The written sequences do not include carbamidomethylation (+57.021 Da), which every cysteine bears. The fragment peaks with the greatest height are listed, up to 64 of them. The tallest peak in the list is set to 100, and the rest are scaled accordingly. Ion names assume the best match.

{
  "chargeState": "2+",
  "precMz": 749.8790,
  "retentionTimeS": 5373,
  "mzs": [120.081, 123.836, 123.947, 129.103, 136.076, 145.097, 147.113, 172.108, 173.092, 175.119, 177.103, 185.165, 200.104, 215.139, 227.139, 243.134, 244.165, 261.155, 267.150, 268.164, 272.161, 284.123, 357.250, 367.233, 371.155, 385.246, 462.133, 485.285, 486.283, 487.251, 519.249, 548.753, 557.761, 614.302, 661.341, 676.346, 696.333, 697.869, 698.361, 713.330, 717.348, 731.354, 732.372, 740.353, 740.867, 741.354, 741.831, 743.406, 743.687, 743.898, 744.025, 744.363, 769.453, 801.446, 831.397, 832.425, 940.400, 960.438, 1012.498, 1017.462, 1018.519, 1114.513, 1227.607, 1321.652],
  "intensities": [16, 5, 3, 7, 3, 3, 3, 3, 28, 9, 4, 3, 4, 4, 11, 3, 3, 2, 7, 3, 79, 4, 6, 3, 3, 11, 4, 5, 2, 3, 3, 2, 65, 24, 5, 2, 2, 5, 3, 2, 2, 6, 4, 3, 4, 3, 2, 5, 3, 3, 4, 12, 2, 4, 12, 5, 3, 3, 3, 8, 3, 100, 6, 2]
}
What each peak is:
175.119  y1
519.249  y5
744.363  y7
831.397  y8
960.438  y9
1017.462  y10
1114.513  y11
557.761  y11 2+
1227.607  y12
614.302  y12 2+
173.092  b2
272.161  b3
385.246  b4
548.753  y11-H2O 2+
367.233  b4-H2O
145.097  a2
244.165  a3
357.250  a4
740.867  precursor-H2O 2+
268.164  internal LPG
284.123  internal PGE
371.155  internal PGES
Peptide: TAVLPGESPQSAADR [secure, 99%]
Modified residues: none; Calculated mass: 1497.7423 Da; Precursor mass error: +0.7 ppm; Intensity explained: 69%; Cleavages seen: 9 of 14; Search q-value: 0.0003; Stretches of unproven order: T1-A2, P9-Q10, S11-D14

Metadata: Sample details: organism: Synechococcus; treatment: cyanophage infection. The protease used was trypsin. Mass spectrometer: Q Exactive. Fragmentation method: HCD.